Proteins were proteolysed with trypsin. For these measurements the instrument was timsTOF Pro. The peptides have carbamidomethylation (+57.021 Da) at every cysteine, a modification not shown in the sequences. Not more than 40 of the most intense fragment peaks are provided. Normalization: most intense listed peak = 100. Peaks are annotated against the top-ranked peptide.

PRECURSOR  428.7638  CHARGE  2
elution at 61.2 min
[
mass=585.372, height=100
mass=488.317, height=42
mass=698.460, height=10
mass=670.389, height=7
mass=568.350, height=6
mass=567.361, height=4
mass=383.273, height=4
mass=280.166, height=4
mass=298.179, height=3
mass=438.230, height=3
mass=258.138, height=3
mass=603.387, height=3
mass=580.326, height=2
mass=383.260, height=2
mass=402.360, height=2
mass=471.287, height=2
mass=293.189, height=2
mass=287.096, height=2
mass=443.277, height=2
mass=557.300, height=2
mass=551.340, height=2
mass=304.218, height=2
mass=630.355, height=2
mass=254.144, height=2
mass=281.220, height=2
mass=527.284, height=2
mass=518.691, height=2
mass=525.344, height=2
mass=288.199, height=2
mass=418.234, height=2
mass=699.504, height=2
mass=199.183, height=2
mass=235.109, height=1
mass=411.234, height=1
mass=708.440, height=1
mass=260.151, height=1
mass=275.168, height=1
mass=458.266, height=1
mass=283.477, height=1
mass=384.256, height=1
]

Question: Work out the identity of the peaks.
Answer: y2 288.199 | y4 488.317 | y5 585.372 | y5 2+ 293.189 | y6 698.460 | y3-NH3 384.256 | y4-NH3 471.287 | y5-H2O 567.361 | y5-NH3 568.350 | b5-H2O 438.230 | internal LPS-H2O 280.166 | internal LPS 298.179

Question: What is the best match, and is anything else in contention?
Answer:
- GTLPSILR | high

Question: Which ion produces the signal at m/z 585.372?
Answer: Ion y5 is the peak at m/z 585.372: the last 5 residues (PSILR), charge 1+.

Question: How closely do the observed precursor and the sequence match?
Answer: Compared with the calculated m/z (428.7662), the error amounts to -5.5 ppm.

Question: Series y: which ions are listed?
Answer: y2, y4, y5 and y6.